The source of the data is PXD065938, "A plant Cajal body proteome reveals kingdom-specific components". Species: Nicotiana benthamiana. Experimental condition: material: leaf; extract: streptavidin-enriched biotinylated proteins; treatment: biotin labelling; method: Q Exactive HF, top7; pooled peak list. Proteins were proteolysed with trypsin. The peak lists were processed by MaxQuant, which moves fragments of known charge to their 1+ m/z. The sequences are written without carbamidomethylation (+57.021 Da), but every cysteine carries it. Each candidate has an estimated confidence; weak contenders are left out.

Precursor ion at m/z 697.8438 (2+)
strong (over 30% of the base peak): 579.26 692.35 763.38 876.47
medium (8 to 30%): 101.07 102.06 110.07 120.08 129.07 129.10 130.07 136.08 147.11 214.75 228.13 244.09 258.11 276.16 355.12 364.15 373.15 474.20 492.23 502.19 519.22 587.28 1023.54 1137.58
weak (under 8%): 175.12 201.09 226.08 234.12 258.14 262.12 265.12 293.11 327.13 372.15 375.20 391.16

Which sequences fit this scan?
GAENFIALSSEEK
Probability: 99%
Lower-ranked matches: none found

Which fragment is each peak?
m/z 147.11: y1 +K
m/z 276.16: y2 +E
m/z 492.23: y4 +SE
m/z 579.26: y5 +S
m/z 692.35: y6 +L
m/z 763.38: y7 +A
m/z 876.47: y8 +I
m/z 1023.54: y9 +F
m/z 1137.58: y10 +N
m/z 129.07: b2 +GA
m/z 258.11: b3 +E
m/z 372.15: b4 +N
m/z 519.22: b5 +F
m/z 129.10: y1-H2O
m/z 258.14: y2-H2O
m/z 355.12: b4-NH3
m/z 502.19: b5-NH3
m/z 101.07: a2
m/z 201.09: internal AE
m/z 226.08: internal EN-H2O
m/z 234.12: internal NF-CO
m/z 244.09: internal EN
m/z 262.12: internal NF
m/z 373.15: internal ENF-H2O
m/z 375.20: internal NFI
m/z 391.16: internal ENF
m/z 102.06: imm. E
m/z 120.08: imm. F

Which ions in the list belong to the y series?
y1, y2, y4, y5, y6, y7, y8, y9 and y10.